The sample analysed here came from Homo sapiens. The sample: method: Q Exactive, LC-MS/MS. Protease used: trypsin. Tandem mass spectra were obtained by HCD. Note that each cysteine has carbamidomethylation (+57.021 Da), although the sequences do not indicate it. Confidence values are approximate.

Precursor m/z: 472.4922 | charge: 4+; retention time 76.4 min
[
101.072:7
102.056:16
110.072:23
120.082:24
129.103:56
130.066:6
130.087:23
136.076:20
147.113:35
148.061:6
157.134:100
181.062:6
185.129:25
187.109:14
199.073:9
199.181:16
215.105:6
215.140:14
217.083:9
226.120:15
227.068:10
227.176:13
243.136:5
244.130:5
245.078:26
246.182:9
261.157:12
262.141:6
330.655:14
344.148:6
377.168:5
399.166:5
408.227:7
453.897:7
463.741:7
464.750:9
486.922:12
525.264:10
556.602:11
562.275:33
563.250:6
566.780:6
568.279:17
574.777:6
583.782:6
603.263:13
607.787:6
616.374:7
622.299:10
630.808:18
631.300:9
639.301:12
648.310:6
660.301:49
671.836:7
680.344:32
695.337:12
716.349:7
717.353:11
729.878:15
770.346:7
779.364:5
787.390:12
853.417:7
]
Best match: ALEDVVQRSGHGTEFNK (0.99)
PTMs: none | Precursor mass error: +6.1 ppm | Cleavages seen: 10 of 16 | Taxon: Homo sapiens
Annotation:
[
101.072:7 Q immonium
102.056:16 E immonium
110.072:23 H immonium
120.082:24 F immonium
129.103:56 y1-H2O
130.066:6 ?
130.087:23 y1-NH3
136.076:20 ?
147.113:35 y1
148.061:6 ?
157.134:100 a2
181.062:6 ?
185.129:25 b2
187.109:14 internal-DV-CO
199.073:9 ?
199.181:16 ?
215.105:6 internal-DV
215.140:14 internal-LE-CO
217.083:9 internal-ED-CO
226.120:15 ?
227.068:10 internal-ED-H2O
227.176:13 ?
243.136:5 internal-LE
244.130:5 y2-NH3
245.078:26 internal-ED
246.182:9 ?
261.157:12 y2
262.141:6 ?
330.655:14 ?
344.148:6 internal-EDV
377.168:5 ?
399.166:5 ?
408.227:7 y3
453.897:7 y12 3+
463.741:7 ?
464.750:9 ?
486.922:12 y13 3+
525.264:10 y14 3+
556.602:11 ?
562.275:33 ?
563.250:6 ?
566.780:6 y10 2+
568.279:17 y15 3+
574.777:6 ?
583.782:6 ?
603.263:13 ?
607.787:6 ?
616.374:7 ?
622.299:10 y11-NH3 2+
630.808:18 y11 2+
631.300:9 ?
639.301:12 ?
648.310:6 ?
660.301:49 ?
671.836:7 y12-NH3 2+
680.344:32 y12 2+
695.337:12 y6
716.349:7 ?
717.353:11 ?
729.878:15 y13 2+
770.346:7 ?
779.364:5 ?
787.390:12 y14 2+
853.417:7 ?
]